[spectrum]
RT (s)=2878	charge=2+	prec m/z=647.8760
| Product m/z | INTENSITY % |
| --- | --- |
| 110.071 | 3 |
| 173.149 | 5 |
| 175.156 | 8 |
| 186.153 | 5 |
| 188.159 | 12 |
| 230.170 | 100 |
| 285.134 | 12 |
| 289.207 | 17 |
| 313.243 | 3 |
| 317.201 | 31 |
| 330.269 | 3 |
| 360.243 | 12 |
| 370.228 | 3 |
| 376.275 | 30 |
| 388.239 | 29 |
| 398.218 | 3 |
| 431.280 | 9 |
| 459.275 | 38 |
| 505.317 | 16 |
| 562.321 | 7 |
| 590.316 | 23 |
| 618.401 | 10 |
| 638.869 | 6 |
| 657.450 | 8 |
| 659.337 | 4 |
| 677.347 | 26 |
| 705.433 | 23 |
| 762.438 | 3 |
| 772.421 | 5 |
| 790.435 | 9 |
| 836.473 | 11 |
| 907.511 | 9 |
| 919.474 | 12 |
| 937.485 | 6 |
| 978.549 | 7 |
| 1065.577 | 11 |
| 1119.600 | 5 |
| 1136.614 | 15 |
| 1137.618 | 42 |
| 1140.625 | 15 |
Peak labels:
- y1 +K(tmt), 376.28
- y2 +E, 505.32
- y3 +L, 618.40
- y4 +S, 705.43
- y5 +M, 836.47
- y6 +A, 907.51
- y7 +A, 978.55
- b1 +(tmt)-S, 317.20
- b2 +A, 388.24
- b3 +A, 459.28
- b4 +M, 590.32
- b5 +S, 677.35
- b6 +L, 790.44
- b7 +E, 919.47
- b2-18, 370.23
- b5-18, 659.34
- b6-18, 772.42
- a1, 289.21
- a2, 360.24
- a3, 431.28
- a4, 562.32
- a6, 762.44
- precursor-18^2, 638.87
- intact tag, 230.17
Best match: (tmt)-SAAMSLEK(tmt), probability 0.99
Chemical formula: C50[13C]8H101N11[15N]2O17S
Calculated mass: 1293.7368 Da
Intensity explained: 74%
Backbone bonds with an ion: 7 of 7
Protein's organism: Oryctolagus cuniculus
Observed mass: 1293.737 Da
Order taken from the database: none

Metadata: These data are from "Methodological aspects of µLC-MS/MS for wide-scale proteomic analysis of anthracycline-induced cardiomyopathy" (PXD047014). The sample was obtained from Oryctolagus cuniculus. The study tests whether microflow LC-MS/MS can replace nanoflow LC-MS/MS for deep TMT-based proteomics, applied to rabbit left ventricular myocardium from severe daunorubicin-induced cardiomyopathy. Three daunorubicin-treated and three saline control rabbits were TMT-labelled, pooled, and analysed after 1D or 2D (high-pH fractionation) separation. Experimental condition: strain: New Zealand White; material: left ventricular myocardium; tmt channels: daunorubicin-treated and saline control, 3 animals each. enzyme=trypsin. Acquired on Q Exactive with HCD.